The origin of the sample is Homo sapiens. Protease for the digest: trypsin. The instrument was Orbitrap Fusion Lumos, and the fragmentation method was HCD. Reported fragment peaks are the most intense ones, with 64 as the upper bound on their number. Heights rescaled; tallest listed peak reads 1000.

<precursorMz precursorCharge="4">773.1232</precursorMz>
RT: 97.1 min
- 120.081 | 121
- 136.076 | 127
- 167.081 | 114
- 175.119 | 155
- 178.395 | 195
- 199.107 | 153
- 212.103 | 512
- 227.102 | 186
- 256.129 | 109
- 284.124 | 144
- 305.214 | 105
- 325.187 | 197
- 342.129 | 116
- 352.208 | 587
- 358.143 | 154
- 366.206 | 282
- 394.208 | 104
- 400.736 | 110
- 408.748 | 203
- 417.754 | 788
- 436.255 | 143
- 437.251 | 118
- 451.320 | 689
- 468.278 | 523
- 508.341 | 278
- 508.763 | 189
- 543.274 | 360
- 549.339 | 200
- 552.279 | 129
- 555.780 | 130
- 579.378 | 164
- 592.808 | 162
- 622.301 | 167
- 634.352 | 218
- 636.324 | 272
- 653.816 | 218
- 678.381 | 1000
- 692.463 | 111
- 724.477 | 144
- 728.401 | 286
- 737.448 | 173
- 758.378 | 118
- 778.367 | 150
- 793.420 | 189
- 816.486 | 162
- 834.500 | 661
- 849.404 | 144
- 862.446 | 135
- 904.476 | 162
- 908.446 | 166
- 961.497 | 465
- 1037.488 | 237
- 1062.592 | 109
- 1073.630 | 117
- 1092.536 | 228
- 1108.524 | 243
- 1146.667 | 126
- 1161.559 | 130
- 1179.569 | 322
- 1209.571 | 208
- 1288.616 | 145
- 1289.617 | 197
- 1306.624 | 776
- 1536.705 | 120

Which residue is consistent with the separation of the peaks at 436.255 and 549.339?
The gap is 113.084, which matches leucine or isoleucine (L/I), residue mass 113.084.

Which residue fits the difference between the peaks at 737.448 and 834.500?
Observed difference: 97.052. Matching residue: proline (P). Residue mass: 97.053.

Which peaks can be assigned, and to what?
y1 +K(tmtpro) = 451.320, y2 +Q = 579.378, y4 +GT = 737.448, y5 +P = 834.500, y5++ = 417.754, y7 +PM = 1062.592, b1 +(tmtpro)-M = 436.255, b2 +L = 549.339, b3 +E = 678.381, b5 +PE = 904.476, b6 +G = 961.497, b7 +M = 1092.536, b8 +S = 1179.569, b11 +PME = 1536.705, y5-H2O = 816.486, y5-H2O++ = 408.748, y12-H3PO4++ = 728.401, b8-H2O = 1161.559, internal-PGT = 256.129, internal-PEG = 284.124, internal-PAGV = 325.187, internal-PME = 358.143, cleaved tag = 305.214

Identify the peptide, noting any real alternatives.
(tmtpro)-MLEPEGMSPMEPAGVS(ph)PMPGTQK(tmtpro), 99%